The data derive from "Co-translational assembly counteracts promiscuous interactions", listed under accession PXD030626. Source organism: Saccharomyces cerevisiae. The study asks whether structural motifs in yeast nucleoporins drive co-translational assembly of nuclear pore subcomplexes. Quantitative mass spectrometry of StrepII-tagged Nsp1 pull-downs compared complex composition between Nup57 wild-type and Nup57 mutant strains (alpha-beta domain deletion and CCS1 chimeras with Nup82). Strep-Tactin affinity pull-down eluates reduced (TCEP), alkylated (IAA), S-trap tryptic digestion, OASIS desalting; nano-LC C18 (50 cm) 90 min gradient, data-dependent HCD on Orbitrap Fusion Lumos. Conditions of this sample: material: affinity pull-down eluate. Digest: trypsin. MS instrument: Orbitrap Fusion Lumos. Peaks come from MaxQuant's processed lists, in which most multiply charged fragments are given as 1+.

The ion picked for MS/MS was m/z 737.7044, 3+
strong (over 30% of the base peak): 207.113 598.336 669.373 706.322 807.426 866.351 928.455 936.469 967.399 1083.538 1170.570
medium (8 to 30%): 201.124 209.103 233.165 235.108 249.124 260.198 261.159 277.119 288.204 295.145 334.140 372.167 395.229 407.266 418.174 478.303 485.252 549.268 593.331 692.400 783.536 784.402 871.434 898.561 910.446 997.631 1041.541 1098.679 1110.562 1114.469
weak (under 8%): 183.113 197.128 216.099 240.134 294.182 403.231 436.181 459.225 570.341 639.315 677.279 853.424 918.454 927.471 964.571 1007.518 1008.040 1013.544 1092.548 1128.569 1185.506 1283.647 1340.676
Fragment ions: y10 1170.570, y8 936.469, y7 807.426, y9 1083.538, b9 928.455, b6 669.373, b5 598.336, int SF-CO 207.113, b3 372.167, b4 485.252, b9-H2O 910.446, y5 593.331, b2 209.103, b10 1041.541, y4 478.303, b11-H2O 1110.562, int FE 277.119, y6 692.400, b8 871.434, int FE-CO 249.124, int FI-CO 233.165, y3 407.266, y2 260.198, int SF 235.108, b7 784.402, int LS 201.124, int FI 261.159, int DAF 334.140, b11 1128.569, y12 1340.676, a5 570.341, y8-H2O 918.454, int LS-H2O 183.113, a10 1013.544, y11 1283.647, b8-H2O 853.424
Best match: AHYLLAN(+0.98)SGLSFEDVDAFIK (confidence 99%)
Molecular formula: C102H151N23O32 | Precursor neutral mass: 2210.091 Da | Stretches of unproven order: A1-H2, I19-K20